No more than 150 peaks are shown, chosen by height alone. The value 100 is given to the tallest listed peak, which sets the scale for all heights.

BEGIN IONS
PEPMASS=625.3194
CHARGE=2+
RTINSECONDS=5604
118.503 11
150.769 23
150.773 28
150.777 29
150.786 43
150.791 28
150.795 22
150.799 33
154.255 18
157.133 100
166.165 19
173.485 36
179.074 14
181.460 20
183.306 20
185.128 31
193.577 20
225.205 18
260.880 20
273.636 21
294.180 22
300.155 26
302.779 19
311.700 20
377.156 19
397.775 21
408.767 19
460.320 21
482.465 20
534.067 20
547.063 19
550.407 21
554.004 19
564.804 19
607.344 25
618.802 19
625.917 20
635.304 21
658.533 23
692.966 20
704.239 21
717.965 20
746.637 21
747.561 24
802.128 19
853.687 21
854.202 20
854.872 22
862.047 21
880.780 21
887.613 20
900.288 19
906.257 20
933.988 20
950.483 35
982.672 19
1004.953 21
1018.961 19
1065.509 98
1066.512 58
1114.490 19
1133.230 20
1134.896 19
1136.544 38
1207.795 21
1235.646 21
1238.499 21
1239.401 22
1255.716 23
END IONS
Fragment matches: 294.180 y2; 607.344 y5; 950.483 y8; 1065.509 y9; 1136.544 y10; 185.128 b2; 300.155 b3; 157.133 a2; 1066.512 y9 M+1
Best candidate: LADDEVEAIFK - 0.99
Chemical formula: C56H88N12O20
Calculated monoisotopic mass: 1248.6238 Da
Mass error: +0.4 ppm
Share of listed intensity explained: 25%
Backbone bonds with an ion: 5 of 10
From protein: Caltractin (CHLRE_03g210177v5, A8JBV7)
Position in protein: 130-140
Order taken from the database: D4-V6, E7-I9, F10-K11

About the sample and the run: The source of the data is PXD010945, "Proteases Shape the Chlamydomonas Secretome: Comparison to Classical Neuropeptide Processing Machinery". Sample species: Chlamydomonas reinhardtii. Sample details: material: soluble secretome of mating gametes; extract: SDS-PAGE gel slice, tryptic digest. Protease for the digest: trypsin. The mass spectrometer used for acquisition was Orbitrap Fusion.